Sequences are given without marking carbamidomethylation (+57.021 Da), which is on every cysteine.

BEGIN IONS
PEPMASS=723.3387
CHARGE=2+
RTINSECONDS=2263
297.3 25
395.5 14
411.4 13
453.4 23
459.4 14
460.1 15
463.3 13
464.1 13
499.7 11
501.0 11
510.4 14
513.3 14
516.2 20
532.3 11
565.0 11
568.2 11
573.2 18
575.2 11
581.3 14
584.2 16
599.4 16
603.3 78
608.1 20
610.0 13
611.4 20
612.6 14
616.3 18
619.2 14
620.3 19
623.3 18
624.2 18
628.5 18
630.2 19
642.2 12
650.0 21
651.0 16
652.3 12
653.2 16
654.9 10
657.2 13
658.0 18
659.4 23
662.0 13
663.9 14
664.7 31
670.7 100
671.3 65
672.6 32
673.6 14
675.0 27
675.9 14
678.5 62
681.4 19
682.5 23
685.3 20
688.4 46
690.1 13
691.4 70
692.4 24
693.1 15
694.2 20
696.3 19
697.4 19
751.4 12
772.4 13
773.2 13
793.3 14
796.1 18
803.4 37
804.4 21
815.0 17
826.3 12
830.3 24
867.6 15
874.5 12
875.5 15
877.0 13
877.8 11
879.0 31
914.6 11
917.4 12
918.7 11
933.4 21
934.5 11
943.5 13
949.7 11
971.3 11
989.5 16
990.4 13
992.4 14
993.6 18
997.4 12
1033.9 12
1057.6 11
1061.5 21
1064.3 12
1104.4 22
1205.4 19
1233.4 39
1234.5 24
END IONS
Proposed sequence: IVEDDASISSCNK[+8.0142]
P(correct): 0.90
Theoretical neutral mass: 1444.6595 Da
Precursor mass error: +2.3 ppm
Backbone bonds with an ion: 7 of 12
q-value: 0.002
Protein match: Wings apart-like protein homolog (WAPL, Q7Z5K2)
Species: Homo sapiens
Explained peaks:
y4	516.2
y5	603.3
y7	803.4
y7+i	804.4
y8	874.5
y9	989.5
y10	1104.4
y11	1233.4
y11+i	1234.5

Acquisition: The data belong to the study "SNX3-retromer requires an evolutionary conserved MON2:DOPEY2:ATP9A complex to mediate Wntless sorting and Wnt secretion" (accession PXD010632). Species sampled: Homo sapiens. Experimental condition: strain: RPE-1; material: cell lysate; extract: GFP nanotrap immunoprecipitation; silac channels: GFP (light), GFP-SNX3 (medium), GFP-SNX12 (heavy). Proteins were subjected to digestion with trypsin. Acquired on LTQ Orbitrap Velos with CID. Low-resolution MS/MS; allow 0.5 m/z on fragment masses.